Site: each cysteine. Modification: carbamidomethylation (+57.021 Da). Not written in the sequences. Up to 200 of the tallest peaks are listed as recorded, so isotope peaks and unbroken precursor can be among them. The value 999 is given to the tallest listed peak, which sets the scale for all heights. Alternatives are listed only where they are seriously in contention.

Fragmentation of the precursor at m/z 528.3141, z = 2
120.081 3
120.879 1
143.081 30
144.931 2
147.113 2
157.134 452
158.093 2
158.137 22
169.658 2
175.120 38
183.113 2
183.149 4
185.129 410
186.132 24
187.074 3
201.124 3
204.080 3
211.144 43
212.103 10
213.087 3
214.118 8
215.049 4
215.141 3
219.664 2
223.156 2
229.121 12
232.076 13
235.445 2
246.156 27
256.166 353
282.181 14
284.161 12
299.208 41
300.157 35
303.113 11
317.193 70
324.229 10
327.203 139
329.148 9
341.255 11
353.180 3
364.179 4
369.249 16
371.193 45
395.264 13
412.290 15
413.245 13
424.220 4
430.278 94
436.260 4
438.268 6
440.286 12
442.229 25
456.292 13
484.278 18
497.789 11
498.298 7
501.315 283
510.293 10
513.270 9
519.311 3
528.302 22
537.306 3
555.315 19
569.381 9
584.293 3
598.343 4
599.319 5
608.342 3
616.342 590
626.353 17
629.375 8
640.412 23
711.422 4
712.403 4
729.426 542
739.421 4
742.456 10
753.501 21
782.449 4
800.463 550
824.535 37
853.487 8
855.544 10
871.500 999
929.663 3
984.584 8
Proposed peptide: ALAALDALAAR
Confidence in the match: 99%
Precursor error: +0.1 ppm
Cleavages seen: 10 of 10
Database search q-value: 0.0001
Measured neutral mass: 1054.614 Da
Stretches of unproven order: none
Identified fragments:
  143.081 internal AA
  157.134 a(2)
  158.093 y(1)-NH3
  158.137 a(2) M+1
  175.120 y(1)
  185.129 b(2)
  186.132 b(2) M+1
  201.124 internal LD-CO
  229.121 internal LD
  246.156 y(2)
  256.166 b(3)
  299.208 a(4)
  300.157 y(6)-NH3++
  317.193 y(3)
  327.203 b(4)
  369.249 internal LAAL
  371.193 internal AALD
  412.290 a(5)
  430.278 y(4)
  440.286 b(5)
  484.278 y(10)-NH3++
  501.315 y(5)
  519.311 prec-H2O++
  537.306 b(6)-H2O
  555.315 b(6)
  599.319 y(6)-NH3
  608.342 b(7)-H2O
  616.342 y(6)
  626.353 b(7)
  711.422 y(7)-H2O
  712.403 y(7)-NH3
  729.426 y(7)
  782.449 y(8)-H2O
  800.463 y(8)
  853.487 y(9)-H2O
  871.500 y(9)
  984.584 y(10)

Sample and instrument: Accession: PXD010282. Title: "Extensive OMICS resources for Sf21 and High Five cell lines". Species in the dataset: Spodoptera frugiperda and Trichoplusia ni. Sample details: strain: High Five; material: cells; extract: tryptic peptides, high pH reversed-phase prefractionated; method: MaxQuant Andromeda peak list, HCD FTMS. Digest: trypsin. Fragment peaks have been charge-reduced to 1+ wherever their charge could be determined.